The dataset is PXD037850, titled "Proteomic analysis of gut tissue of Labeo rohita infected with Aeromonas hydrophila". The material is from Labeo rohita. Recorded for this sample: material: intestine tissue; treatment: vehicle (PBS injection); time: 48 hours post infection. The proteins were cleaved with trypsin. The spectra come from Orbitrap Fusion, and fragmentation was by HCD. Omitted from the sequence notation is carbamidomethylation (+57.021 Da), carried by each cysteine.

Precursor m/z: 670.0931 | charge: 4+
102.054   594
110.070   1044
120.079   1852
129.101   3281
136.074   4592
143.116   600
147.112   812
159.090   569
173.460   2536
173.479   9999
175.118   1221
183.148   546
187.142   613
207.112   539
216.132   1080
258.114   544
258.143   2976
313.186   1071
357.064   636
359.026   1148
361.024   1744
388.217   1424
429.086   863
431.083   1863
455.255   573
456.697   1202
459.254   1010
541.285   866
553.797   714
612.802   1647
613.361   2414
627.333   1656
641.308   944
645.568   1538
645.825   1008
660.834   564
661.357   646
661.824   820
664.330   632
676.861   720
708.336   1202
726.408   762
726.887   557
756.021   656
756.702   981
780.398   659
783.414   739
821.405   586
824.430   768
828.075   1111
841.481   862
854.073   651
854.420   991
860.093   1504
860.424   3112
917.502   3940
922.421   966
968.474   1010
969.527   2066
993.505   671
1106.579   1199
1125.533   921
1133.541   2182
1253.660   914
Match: VPSKPEEEDTNVVFHENLPELVR
Est. probability: 90%
Calculated mass: 2676.3395 Da
Share of listed intensity explained: 28%
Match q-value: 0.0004
Source protein: Uncharacterized protein (H4Q32_021151, A0ABQ8M2F0)
Organism: Labeo rohita
Measured neutral mass: 2676.343 Da
Order not fixed by the main ion series: P2-K4, P5-T10, E16-L18, P19-V22
Marked peaks:
| m/z | ion |
|---|---|
| 102.054 | imm(E) |
| 110.070 | imm(H) |
| 120.079 | imm(F) |
| 175.118 | y1 |
| 313.186 | internal-PSK |
| 553.797 | y9^2+ |
| 613.361 | y5 |
| 627.333 | y10^2+ |
| 676.861 | y11^2+ |
| 726.408 | y12^2+ |
| 756.021 | y19^3+ |
| 783.414 | y13^2+ |
| 860.093 | y22^3+ |
| 860.424 | y22^3+ iso1 |
| 969.527 | y8 |
| 1106.579 | y9 |
| 1133.541 | y19^2+ |
| 1253.660 | y10 |